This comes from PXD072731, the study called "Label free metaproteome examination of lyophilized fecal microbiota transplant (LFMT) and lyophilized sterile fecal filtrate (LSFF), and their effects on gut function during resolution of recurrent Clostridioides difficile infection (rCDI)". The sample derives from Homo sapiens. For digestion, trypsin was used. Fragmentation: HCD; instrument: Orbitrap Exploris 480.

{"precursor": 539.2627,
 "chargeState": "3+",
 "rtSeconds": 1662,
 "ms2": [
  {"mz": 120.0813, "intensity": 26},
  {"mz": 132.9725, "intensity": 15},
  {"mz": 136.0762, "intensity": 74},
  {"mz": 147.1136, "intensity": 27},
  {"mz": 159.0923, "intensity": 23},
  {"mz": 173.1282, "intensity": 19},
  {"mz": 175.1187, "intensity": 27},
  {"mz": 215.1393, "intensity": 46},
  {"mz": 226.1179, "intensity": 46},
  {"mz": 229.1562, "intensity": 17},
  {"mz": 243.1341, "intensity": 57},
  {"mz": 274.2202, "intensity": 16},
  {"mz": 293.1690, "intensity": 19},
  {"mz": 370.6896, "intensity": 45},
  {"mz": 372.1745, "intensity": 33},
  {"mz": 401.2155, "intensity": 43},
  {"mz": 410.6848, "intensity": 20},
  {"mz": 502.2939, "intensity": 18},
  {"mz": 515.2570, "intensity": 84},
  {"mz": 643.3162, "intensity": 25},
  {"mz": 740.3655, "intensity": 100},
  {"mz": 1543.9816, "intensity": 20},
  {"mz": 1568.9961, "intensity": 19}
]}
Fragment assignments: 175.12 (y1); 401.22 (y3); 515.26 (y4); 643.32 (y5); 740.37 (y6); 370.69 (y6++); 243.13 (b2); 372.17 (b3); 215.14 (a2); 226.12 (int. PQ); 136.08 (Imm-Y)
Potential peptides:
#1 IEELYNNPQNPER (prob. 99%)
Elemental formula: C69H106N20O25; Monoisotopic mass: 1614.7638 Da; Precursor error: +1.5 ppm; Share of listed intensity explained: 71%; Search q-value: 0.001; Source protein: Maltase-glucoamylase (MGAM, O43451); Protein's organism: Homo sapiens; Measured neutral mass: 1614.766 Da; Specificity: one end was not made by the enzyme; Order not shown by the fragments: I1-E2, L4-N7, P11-E12